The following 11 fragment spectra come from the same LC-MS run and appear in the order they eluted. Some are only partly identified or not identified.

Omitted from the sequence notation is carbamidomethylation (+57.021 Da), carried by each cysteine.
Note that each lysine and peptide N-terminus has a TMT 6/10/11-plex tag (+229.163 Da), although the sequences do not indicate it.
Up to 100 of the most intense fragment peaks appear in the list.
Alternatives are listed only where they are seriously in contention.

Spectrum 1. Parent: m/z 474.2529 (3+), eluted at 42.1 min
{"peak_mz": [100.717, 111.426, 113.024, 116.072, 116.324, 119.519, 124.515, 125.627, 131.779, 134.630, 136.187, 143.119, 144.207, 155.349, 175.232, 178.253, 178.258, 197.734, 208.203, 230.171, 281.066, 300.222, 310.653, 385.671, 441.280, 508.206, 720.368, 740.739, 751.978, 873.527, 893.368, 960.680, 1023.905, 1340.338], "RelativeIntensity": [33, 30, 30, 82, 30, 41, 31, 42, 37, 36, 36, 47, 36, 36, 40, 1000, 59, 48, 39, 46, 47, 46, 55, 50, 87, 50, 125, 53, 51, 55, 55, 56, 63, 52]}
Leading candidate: unidentified

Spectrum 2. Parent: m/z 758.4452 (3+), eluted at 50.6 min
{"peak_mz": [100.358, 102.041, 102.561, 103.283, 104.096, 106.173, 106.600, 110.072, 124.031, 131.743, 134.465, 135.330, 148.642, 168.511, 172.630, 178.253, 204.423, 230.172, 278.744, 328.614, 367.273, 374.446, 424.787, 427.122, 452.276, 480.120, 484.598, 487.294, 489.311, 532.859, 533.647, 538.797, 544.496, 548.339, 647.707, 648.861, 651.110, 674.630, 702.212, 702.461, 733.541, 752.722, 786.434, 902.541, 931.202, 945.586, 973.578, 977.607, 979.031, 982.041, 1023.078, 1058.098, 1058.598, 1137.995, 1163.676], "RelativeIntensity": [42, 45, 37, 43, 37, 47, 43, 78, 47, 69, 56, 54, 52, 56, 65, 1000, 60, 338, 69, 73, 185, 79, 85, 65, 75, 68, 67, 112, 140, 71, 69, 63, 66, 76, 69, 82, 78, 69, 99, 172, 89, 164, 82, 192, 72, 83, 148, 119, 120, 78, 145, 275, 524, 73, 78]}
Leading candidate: KDAEAHADEDKK, probability 70%
Interpreted peaks: 230.172 (cleaved tag); 902.541 (b4); 367.273 (y2²⁺); 702.461 (b2); 973.578 (b5); 489.311 (y4²⁺); 977.607 (y4); 487.294 (b5²⁺); 733.541 (y2); 424.787 (y3²⁺); 945.586 (a5); 648.861 (b8²⁺); 786.434 (y10²⁺); 1163.676 (y6); 110.072 (Imm-H)

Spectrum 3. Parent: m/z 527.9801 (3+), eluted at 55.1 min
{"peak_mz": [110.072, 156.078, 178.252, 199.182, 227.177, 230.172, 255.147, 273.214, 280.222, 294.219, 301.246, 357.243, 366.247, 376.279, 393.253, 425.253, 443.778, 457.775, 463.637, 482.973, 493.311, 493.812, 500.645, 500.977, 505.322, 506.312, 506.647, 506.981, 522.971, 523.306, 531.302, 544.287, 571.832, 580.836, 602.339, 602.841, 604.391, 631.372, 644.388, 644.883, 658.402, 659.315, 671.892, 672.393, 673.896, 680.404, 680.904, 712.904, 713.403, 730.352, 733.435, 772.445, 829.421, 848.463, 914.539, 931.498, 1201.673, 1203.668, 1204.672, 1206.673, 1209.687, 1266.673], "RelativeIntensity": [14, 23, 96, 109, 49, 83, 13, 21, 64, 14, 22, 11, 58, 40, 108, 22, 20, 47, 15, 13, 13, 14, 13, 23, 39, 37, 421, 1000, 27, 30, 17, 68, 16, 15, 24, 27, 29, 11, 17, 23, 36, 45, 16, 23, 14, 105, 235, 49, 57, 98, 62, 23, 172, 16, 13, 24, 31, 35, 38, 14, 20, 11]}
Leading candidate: KM[Oxidation]DEVEK, probability 90%
Interpreted peaks: 506.647 (prec-CH4SO³⁺); 230.172 (cleaved tag); 733.435 (y4); 376.279 (y1); 505.322 (y2); 604.391 (y3); 931.498 (y6-CH4SO); 425.253 (b3²⁺); 848.463 (y5); 294.219 (b1²⁺); 914.539 (b4-CH4SO)

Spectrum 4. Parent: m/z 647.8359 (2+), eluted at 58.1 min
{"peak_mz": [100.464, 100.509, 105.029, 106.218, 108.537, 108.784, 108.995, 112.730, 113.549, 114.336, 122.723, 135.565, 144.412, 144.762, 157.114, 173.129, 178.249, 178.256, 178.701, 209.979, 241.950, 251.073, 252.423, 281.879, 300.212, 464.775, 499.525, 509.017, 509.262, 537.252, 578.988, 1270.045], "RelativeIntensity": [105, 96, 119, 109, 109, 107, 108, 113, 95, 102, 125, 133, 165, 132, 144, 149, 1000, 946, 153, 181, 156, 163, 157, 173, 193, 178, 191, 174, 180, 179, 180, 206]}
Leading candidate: unidentified

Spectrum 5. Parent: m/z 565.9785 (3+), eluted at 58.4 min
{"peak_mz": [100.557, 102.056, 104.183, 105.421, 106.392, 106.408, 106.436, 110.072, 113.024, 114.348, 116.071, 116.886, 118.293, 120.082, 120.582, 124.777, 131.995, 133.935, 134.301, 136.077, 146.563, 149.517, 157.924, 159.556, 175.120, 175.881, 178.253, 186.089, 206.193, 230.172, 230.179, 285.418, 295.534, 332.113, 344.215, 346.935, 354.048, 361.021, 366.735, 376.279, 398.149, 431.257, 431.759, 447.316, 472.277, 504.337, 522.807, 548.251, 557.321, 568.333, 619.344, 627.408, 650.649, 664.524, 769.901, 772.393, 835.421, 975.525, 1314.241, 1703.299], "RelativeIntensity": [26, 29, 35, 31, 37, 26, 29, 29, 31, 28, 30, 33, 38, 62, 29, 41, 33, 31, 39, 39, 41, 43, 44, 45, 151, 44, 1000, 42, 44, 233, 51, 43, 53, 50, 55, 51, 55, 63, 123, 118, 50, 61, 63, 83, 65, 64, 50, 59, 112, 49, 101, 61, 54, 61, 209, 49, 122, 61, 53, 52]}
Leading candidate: NAGFTDEERAK, probability 95%
Interpreted peaks: 230.172 (cleaved tag); 366.735 (y4²⁺); 835.421 (b6); 376.279 (y1); 619.344 (b4); 447.316 (y2); 472.277 (b3); 431.759 (y5²⁺+i); 120.082 (Imm-F); 431.257 (y5²⁺); 344.215 (b1); 102.056 (Imm-E)

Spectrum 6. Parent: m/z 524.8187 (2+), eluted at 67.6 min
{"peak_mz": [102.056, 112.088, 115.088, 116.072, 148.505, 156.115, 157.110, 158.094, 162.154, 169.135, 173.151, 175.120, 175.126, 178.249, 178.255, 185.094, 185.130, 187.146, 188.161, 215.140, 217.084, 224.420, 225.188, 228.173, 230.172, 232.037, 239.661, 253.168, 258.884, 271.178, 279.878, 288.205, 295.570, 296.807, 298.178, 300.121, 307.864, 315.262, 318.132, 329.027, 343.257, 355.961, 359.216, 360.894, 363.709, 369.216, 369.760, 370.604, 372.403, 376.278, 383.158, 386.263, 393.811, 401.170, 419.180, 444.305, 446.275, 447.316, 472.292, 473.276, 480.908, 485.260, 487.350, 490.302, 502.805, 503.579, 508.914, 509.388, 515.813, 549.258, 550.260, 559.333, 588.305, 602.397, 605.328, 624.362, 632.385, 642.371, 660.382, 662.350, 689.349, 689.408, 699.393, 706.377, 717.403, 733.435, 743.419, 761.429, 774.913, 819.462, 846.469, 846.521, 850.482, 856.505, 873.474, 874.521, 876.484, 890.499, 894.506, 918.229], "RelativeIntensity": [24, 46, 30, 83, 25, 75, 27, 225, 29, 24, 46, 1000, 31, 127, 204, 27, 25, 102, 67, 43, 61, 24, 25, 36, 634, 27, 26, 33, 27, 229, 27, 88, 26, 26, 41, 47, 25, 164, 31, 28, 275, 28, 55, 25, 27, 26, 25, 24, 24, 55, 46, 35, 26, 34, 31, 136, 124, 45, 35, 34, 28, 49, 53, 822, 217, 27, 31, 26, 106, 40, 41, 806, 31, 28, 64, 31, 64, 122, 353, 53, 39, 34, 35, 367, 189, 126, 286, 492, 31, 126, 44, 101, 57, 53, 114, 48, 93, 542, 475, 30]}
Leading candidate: ITDTTLR, probability 85%
Interpreted peaks: 175.120 (y1); 490.302 (y4); 559.333 (b3); 230.172 (cleaved tag); 761.429 (b5); 706.377 (y6); 660.382 (b4); 743.419 (b5-H2O); 343.257 (b1); 271.178 (y2-NH3); 158.094 (y1-NH3); 315.262 (a1); 444.305 (b2); 733.435 (a5); 642.371 (b4-H2O); 515.813 (prec-H2O²⁺); 187.146 (internal TL-CO); 846.521 (a6); 288.205 (y2); 605.328 (y5); 632.385 (a4); 217.084 (internal TD); 856.505 (b6-H2O); 874.521 (b6); 300.121 (internal TDT-H2O); 112.088 (Imm-R-NH3); 215.140 (internal TL); 689.349 (y6-NH3); 472.292 (y4-H2O); 473.276 (y4-NH3); 419.180 (internal TDTT); 318.132 (internal TDT); 588.305 (y5-NH3); 157.110 (y1-H2O)

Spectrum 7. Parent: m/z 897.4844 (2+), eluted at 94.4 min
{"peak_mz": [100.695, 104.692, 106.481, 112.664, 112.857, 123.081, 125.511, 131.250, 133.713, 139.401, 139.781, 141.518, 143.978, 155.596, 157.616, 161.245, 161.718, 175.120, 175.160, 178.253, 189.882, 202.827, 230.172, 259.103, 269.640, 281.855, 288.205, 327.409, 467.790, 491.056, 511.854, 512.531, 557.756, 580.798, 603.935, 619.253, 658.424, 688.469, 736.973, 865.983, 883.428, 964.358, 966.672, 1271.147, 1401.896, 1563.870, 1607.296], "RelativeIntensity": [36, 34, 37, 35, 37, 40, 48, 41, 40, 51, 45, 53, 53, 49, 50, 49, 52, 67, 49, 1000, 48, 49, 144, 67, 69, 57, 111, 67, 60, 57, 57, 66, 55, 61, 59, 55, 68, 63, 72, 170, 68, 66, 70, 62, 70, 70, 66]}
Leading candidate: none found

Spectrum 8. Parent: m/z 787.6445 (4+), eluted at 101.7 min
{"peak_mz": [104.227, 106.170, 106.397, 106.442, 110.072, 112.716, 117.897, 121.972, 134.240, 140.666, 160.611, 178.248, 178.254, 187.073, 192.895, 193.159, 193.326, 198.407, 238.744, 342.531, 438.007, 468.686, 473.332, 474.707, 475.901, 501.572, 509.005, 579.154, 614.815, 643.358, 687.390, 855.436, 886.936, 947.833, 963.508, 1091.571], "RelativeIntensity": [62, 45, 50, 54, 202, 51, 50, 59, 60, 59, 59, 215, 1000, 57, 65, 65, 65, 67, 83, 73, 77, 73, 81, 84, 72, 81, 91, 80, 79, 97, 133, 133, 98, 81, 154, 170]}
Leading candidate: no peptide assigned

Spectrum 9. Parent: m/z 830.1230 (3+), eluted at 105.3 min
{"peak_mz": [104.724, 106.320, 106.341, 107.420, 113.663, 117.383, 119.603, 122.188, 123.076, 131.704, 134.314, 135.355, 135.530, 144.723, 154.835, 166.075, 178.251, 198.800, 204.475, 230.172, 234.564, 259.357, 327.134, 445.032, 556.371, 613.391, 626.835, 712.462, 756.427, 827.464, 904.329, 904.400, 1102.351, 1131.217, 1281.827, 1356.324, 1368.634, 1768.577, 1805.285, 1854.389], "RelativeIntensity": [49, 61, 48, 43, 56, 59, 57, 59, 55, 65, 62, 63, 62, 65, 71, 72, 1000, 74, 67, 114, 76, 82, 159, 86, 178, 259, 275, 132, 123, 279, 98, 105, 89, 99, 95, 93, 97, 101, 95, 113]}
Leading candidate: no confident match

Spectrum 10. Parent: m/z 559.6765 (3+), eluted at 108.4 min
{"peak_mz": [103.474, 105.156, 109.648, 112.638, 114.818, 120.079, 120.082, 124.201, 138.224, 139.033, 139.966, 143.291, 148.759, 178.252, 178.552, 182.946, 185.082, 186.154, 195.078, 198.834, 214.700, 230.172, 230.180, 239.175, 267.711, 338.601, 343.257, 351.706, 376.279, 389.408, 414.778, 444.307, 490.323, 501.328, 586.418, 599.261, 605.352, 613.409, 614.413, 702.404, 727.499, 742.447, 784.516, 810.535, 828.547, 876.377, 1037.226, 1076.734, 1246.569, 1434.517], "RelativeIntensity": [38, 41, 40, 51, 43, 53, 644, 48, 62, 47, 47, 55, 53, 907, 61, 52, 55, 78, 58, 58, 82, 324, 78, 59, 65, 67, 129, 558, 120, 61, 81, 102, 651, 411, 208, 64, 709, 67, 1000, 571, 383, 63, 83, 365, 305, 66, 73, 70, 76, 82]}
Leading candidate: unassigned

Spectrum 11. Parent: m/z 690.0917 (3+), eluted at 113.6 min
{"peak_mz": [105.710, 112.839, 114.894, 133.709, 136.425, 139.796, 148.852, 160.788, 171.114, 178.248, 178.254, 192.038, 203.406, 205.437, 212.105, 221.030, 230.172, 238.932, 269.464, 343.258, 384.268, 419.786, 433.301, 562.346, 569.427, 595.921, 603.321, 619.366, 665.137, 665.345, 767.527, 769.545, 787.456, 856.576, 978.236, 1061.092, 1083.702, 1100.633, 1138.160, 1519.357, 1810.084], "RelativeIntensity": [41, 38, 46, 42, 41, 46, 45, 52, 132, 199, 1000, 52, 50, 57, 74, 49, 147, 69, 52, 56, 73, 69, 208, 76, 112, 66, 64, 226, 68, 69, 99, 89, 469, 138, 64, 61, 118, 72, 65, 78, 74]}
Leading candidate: unknown

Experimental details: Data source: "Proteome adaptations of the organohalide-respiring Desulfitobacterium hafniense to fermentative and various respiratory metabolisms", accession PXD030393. Taxon: Desulfitobacterium hafniense DCB-2. The peptides come from proteins digested with trypsin. Mass spectrometer Orbitrap Fusion Lumos, fragmentation HCD.